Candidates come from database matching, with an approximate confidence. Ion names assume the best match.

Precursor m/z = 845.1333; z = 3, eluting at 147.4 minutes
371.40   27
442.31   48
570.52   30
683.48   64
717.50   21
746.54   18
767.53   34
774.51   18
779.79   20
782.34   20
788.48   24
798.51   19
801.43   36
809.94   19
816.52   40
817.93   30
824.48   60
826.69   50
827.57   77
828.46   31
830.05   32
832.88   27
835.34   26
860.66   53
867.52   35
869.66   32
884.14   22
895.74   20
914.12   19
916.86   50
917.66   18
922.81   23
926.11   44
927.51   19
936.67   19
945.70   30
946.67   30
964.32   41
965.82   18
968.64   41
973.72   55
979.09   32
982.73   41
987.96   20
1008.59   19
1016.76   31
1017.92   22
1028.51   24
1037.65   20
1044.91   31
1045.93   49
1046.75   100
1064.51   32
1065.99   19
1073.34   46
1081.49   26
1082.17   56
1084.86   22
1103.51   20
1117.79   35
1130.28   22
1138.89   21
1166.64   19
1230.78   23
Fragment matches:
- 371.40: y3
- 442.31: y4
- 570.52: y5
- 683.48: y6
- 782.34: y7
- 869.66: y8
- 982.73: y9
- 1138.89: y22^2+
- 1008.59: b10
- 832.88: b16^2+
- 926.11: b18^2+
- 1046.75: b20^2+
- 1082.17: b21^2+
- 1037.65: b20-18^2+
Candidates, best first:
- (cam)-TVGSLPSHDGLVSMLLSVLQAPVR (prob. 0.50)
- TVGSLPSH(cam)DGLVSMLLSVLQAPVR (prob. 0.15)
- TVGSLPSHD(cam)GLVSMLLSVLQAPVR (prob. 0.05)
Precursor neutral mass: 2532.378 Da

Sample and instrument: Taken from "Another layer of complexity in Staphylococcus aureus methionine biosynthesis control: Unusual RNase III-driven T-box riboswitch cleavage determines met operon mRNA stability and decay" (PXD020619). Sample: Staphylococcus aureus subsp. aureus str. Newman. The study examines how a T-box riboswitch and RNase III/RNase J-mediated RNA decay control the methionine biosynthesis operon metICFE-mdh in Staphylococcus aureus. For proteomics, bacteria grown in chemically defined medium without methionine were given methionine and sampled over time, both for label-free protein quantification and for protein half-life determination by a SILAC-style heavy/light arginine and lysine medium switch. Proteolytic enzyme: trypsin. Precursor fragmentation: CID. Fragment masses are of low resolution, good to about 0.5 m/z.